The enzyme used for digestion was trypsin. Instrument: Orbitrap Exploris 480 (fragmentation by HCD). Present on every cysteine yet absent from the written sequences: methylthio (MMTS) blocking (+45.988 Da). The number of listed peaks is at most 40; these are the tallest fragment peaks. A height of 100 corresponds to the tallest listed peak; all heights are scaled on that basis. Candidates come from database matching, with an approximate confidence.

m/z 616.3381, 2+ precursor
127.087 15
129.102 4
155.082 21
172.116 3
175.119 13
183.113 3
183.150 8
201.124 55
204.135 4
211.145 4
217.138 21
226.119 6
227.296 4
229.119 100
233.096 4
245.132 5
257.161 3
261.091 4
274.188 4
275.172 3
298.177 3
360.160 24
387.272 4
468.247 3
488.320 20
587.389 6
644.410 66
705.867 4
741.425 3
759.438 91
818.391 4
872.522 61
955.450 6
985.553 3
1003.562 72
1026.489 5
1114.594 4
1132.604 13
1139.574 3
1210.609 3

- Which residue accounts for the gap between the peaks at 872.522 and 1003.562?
  The gap comes to 131.040. The residue that fits is methionine (M), residue mass 131.040.

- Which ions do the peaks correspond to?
  175.119 y1
201.124 a2
217.138 int(ML-CO)
229.119 b2
233.096 int(EM-CO)
245.132 int(ML)
257.161 y2-NH3
261.091 int(EM)
274.188 y2
360.160 b3
387.272 y3
488.320 y4
587.389 y5
644.410 y6
741.425 y7-H2O
759.438 y7
872.522 y8
985.553 y9-H2O
1003.562 y9
1114.594 y10-H2O
1132.604 y10

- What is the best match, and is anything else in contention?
  VEMLDGVTIVR
Probability: 99%

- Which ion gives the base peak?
  The peak at m/z 229.119 is the ion b2, which here means the first 2 residues (VE), charge 1+.

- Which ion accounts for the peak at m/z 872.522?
  Peak at m/z 872.522, assigned y8: the last 8 residues (LDGVTIVR), charge 1+.